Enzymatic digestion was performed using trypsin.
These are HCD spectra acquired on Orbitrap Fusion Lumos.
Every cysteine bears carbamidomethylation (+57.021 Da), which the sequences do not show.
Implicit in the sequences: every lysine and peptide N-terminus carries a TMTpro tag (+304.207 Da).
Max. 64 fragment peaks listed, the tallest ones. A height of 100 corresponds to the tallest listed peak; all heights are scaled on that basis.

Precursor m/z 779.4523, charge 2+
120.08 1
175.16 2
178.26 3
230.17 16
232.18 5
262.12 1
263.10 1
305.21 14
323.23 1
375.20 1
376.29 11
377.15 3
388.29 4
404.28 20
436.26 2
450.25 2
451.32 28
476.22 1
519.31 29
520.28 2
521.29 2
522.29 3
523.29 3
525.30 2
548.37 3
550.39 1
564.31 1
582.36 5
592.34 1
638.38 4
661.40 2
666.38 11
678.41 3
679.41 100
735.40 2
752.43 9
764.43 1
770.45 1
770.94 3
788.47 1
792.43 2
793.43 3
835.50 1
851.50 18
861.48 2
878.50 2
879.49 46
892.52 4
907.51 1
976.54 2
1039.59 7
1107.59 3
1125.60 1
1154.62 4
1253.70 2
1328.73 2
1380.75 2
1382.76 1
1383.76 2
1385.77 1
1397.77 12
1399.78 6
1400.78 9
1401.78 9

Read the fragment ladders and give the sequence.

The 2+ precursor at m/z 779.4523 corresponds to a neutral mass of 1556.890 Da.

We read the y series from the C-terminus, starting from water plus a proton (19.018):
y1 451.32: +432.30 = K(+304.21)
y2 582.36: +131.04 = M
y3 679.41: +97.05 = P
y5 892.52: +213.11 = tentatively G + R, or N + V, order unknown
y6 1039.59: +147.07 = F
y7 1154.62: +115.03 = D
From the final y ion to the full peptide (MH+): 403.28 = V with the terminal +304.21

b ladder, read from the N-terminal end, beginning with a proton (1.007):
b1 404.28: +403.27 = V with the terminal +304.21
b2 519.31: +115.03 = D
b3 666.38: +147.07 = F
b5 879.49: +213.11 = tentatively G + R, or N + V, order unknown
b6 976.54: +97.05 = P
b7 1107.59: +131.05 = M
From the end of the b ladder to the whole peptide (MH+, less water): 432.30 = K(+304.21)

Result: VDF(213.11 Da)PMK, incomplete where a mass is shown.

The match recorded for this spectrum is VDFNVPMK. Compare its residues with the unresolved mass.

NV weighs 213.111, for the gap of 213.11.
Total: 1556.888 Da calculated, 1556.890 Da from the precursor.

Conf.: 0.99
Annotation: 451.32 -> y1 +K, 582.36 -> y2 +M, 679.41 -> y3 +P, 892.52 -> y5 +NV, 1039.59 -> y6 +F, 1154.62 -> y7 +D, 404.28 -> b1 +V, 519.31 -> b2 +D, 666.38 -> b3 +F, 879.49 -> b5 +NV, 976.54 -> b6 +P, 1107.59 -> b7 +M, 661.40 -> y3-H2O, 861.48 -> b5-H2O, 376.29 -> a1, 638.38 -> a3, 851.50 -> a5, 770.45 -> parent-H2O(2+), 770.94 -> parent-NH3(2+), 262.12 -> internal FN, 263.10 -> internal DF, 377.15 -> internal DFN, 476.22 -> internal DFNV, 120.08 -> Imm-F, 305.21 -> intact tag